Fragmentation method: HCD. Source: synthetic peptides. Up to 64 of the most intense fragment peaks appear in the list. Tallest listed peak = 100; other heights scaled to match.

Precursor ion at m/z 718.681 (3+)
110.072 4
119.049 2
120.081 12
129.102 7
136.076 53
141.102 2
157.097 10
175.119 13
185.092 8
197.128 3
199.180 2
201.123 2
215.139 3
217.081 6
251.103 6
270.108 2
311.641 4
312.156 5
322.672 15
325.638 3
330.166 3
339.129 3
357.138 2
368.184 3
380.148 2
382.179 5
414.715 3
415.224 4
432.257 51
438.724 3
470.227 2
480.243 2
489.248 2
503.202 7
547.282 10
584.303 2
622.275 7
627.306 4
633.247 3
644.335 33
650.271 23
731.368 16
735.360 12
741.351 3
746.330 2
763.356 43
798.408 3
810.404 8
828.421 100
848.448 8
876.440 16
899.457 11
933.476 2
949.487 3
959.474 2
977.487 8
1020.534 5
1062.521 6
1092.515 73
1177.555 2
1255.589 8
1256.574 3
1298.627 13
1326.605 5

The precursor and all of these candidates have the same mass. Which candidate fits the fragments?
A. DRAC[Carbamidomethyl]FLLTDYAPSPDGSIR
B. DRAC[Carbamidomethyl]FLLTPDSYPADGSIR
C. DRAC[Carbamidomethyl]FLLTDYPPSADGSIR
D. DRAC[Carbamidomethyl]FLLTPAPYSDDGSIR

Candidate A, DRAC[Carbamidomethyl]FLLTDYAPSPDGSIR.

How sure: 0.99
Fragment ions: immonium F = 120.081 | immonium Y = 136.076 | int PS-CO = 157.097 | y1 = 175.119 | int PS = 185.092 | int LT-H2O = 197.128 | int SI = 201.123 | int LT = 215.139 | int TD = 217.081 | int PDG = 270.108 | int LTD-H2O = 312.156 | y6++ = 322.672 | b5++ = 325.638 | int LTD = 330.166 | int SPDG = 357.138 | int TDY = 380.148 | b6++ = 382.179 | y8++ = 414.715 | y4 = 432.257 | b7++ = 438.724 | int PDGSI = 470.227 | b8-H2O++ = 480.243 | b8++ = 489.248 | b4 = 503.202 | y5 = 547.282 | a5 = 622.275 | y6-NH3 = 627.306 | b5-NH3 = 633.247 | y6 = 644.335 | b5 = 650.271 | y7 = 731.368 | a6 = 735.360 | b6-NH3 = 746.330 | b6 = 763.356 | y8-H2O = 810.404 | y8 = 828.421 | a7 = 848.448 | b7 = 876.440 | y9 = 899.457 | a8 = 949.487 | b8-H2O = 959.474 | b8 = 977.487 | y10 = 1062.521 | b9 = 1092.515 | y11 = 1177.555 | a11 = 1298.627 | b11 = 1326.605